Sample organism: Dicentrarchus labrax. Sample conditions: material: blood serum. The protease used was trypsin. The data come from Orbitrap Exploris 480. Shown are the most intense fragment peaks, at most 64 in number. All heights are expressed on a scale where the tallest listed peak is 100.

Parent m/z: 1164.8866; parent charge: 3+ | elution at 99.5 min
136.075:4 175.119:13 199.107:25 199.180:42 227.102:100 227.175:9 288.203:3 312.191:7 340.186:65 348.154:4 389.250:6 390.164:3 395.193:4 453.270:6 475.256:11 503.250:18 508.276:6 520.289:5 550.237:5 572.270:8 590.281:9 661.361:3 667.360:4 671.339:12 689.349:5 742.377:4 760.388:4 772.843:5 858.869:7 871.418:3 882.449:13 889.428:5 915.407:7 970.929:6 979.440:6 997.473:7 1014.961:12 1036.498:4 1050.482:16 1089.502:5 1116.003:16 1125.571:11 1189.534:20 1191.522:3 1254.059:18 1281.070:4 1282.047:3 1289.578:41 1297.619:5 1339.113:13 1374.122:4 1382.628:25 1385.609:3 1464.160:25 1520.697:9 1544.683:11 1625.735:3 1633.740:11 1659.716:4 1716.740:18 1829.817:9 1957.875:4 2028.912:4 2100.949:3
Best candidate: LIPEIYSVAEFMAAQLGDC[Carbamidomethyl]SGDKDNTFMTLR - firm, 99%
Modified residues: carbamidomethylation on C19
Molecular formula: C152H238N38O50S3
Error: -0.9 ppm
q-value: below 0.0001
From protein: Vitellogenin domain-containing protein (apobb.1, A0A8C4GX89)
Species: Dicentrarchus labrax
Precursor neutral mass: 3491.638 Da
Residues the ladder does not order: P3-E4, C19-S20, G21-D22, N25-T26
Peak assignments:
* 227.102 = internal PE
* 340.186 = internal IPE
* 199.180 = a(2)
* 1289.578 = y(23) 2+
* 1464.160 = y(26) 2+
* 1382.628 = y(25) 2+
* 199.107 = internal PE-CO
* 1189.534 = y(21) 2+
* 503.250 = internal PEIY
* 1254.059 = y(22) 2+
* 1716.740 = y(15)
* 1050.482 = y(19) 2+
* 1116.003 = y(20) 2+
* 1339.113 = y(24) 2+
* 882.449 = y(7)
* 175.119 = y(1)
* 1014.961 = y(18) 2+
* 1125.571 = y(9)
* 1544.683 = y(13)
* 1633.740 = y(29) 2+
* 227.175 = b(2)
* 1520.697 = y(27) 2+
* 590.281 = internal PEIYS
* 1829.817 = y(16)
* 997.473 = y(8)
* 858.869 = y(15) 2+
* 915.407 = y(16) 2+
* 453.270 = b(4)
* 979.440 = y(17) 2+
* 389.250 = y(3)
* 970.929 = y(17)-NH3 2+
* 772.843 = y(13) 2+
* 1089.502 = y(29) 3+
* 1297.619 = y(11)
* 689.349 = internal PEIYSV
* 520.289 = y(4)
* 2028.912 = y(18)
* 1374.122 = y(25)-NH3 2+
* 1281.070 = y(23)-NH3 2+
* 667.360 = y(5)
* 348.154 = internal AEF
* 1659.716 = y(14)
* 1957.875 = y(17)
* 136.075 = immonium Y
* 288.203 = y(2)